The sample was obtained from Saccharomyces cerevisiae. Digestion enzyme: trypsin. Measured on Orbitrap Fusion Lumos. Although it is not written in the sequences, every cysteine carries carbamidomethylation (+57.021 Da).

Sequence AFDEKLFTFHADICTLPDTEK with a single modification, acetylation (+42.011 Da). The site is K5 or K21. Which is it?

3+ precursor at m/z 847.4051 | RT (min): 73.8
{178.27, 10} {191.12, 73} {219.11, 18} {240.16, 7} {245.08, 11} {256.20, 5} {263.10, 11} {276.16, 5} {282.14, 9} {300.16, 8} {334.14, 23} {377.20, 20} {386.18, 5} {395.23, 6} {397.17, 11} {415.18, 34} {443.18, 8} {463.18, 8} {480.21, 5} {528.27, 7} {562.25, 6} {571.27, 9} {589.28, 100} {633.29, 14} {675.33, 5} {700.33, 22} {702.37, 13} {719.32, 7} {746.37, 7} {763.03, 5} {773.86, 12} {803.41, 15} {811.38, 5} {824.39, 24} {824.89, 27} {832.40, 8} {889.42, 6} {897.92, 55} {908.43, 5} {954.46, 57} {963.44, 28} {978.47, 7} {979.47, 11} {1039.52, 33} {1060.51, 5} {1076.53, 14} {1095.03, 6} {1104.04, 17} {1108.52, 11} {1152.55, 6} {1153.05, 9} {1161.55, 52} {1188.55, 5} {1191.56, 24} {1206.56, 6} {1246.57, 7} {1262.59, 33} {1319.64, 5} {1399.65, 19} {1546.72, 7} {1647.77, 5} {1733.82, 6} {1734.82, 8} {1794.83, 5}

K5 fits y_5 at 589.28, y_15²⁺ at 897.92 and y_16²⁺ at 954.46; the alternative, K21, fails to. K5 carries the modification: AFDEK[Acetyl]LFTFHADICTLPDTEK.

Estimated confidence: fairly high
Identified fragments: 276.16 (y_2 +EK); 377.20 (y_3 +T); 589.28 (y_5 +PD); 702.37 (y_6 +L); 803.41 (y_7 +T); 963.44 (y_8 +C); 1076.53 (y_9 +I); 1191.56 (y_10 +D); 1262.59 (y_11 +A); 1399.65 (y_12 +H); 700.33 (y_12²⁺); 1546.72 (y_13 +F); 773.86 (y_13²⁺); 1647.77 (y_14 +T); 824.39 (y_14²⁺); 1794.83 (y_15 +F); 897.92 (y_15²⁺); 954.46 (y_16²⁺ +L); 1039.52 (y_17²⁺ +K[Acetyl]); 1104.04 (y_18²⁺ +E); 1161.55 (y_19²⁺ +D); 219.11 (b_2 +AF); 334.14 (b_3 +D); 463.18 (b_4 +E); 633.29 (b_5 +K[Acetyl]); 746.37 (b_6 +L); 675.33 (b_11²⁺); 1095.03 (y_18-H2O²⁺); 1152.55 (y_19-H2O²⁺); 1153.05 (y_19-NH3²⁺); 1188.55 (b_20-H2O²⁺); 191.12 (a_2); 245.08 (internal DE); 263.10 (internal FD); 282.14 (internal EK[Acetyl]-H2O); 300.16 (internal EK[Acetyl]); 386.18 (internal TFH); 397.17 (internal DEK[Acetyl]-H2O); 415.18 (internal DEK[Acetyl]); 443.18 (internal PDTE); 528.27 (internal DEK[Acetyl]L); 562.25 (internal FDEK[Acetyl]); 824.89 (y_14²⁺ iso1)